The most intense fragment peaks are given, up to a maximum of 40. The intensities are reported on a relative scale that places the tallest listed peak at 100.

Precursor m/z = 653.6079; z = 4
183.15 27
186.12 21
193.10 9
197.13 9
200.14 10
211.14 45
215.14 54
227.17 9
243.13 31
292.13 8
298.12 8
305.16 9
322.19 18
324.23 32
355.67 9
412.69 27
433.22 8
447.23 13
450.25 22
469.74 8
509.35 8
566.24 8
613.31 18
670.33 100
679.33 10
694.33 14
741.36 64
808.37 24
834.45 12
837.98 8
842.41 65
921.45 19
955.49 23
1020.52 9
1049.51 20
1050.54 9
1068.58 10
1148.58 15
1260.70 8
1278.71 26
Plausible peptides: {"LEWQHNIQVGKPLLLTAGYQFR": 0.99}
Molecular formula: C122H187N33O31; Calculated mass: 2610.4071 Da; Intensity explained: 83%; Cleavages seen: 15 of 21; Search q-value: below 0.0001; Organism: Nitrospira moscoviensis; Residues whose order the peaks leave open: L1-E2, W3-H5, G10-K11, P12-L13, F21-R22
Peak identities:
322.19 y2
450.25 y3
613.31 y4
670.33 y5
741.36 y6
842.41 y7
955.49 y8
1068.58 y9
1278.71 y11
243.13 b2
694.33 b5
808.37 b6
921.45 b7
1049.51 b8
1148.58 b9
305.16 y2-NH3
433.22 y3-NH3
1260.70 y11-H2O
215.14 a2
183.15 internal PL-CO
186.12 internal GK
211.14 internal PL
227.17 internal LL
292.13 internal YQ
324.23 internal PLL
566.24 internal WQHN

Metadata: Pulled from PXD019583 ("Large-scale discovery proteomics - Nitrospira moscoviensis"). Taxon: Nitrospira moscoviensis. Digestion protease: trypsin. MS/MS acquired on Q Exactive.